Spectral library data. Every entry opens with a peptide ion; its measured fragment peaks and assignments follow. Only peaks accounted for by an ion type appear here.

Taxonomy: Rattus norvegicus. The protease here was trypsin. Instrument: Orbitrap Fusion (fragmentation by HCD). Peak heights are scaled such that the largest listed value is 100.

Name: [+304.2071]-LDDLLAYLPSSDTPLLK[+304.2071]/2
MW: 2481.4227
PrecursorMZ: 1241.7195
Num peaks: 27
183.149 4 int LP-CO
211.144 4 int LP
305.214 18 whole tag
387.152 8 int PSSD
390.304 12 a1
418.298 32 b1
451.320 76 y1
488.199 9 int PSSDT
533.325 30 b2
564.404 39 y2
648.352 100 b3
733.441 9 a4
761.436 72 b4
774.540 61 y4
846.526 13 a5
874.520 75 b5
875.587 20 y5
945.557 75 b6
1077.650 5 y7
1080.622 10 a7
1108.620 48 b7
1164.677 4 y8
1221.703 19 b8
1222.707 22 b8 M+1
1261.731 32 y9
1374.813 7 y10
1375.813 10 y10 M+1
How sure: near certain

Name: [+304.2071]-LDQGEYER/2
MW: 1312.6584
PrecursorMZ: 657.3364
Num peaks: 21
136.076 29 imm Y
158.092 12 y1-NH3
175.119 80 y1
265.118 8 int EY-CO
287.135 9 y2-NH3
293.113 10 int EY
304.162 8 y2
305.214 20 whole tag
390.304 7 a1
418.299 16 b1
450.198 12 y3-NH3
467.225 34 y3
533.325 37 b2
653.289 10 y5
661.384 9 b3
718.405 12 b4
763.337 14 y6-H2O
764.321 19 y6-NH3
781.347 100 y6
847.448 23 b5
896.374 13 y7
How sure: near certain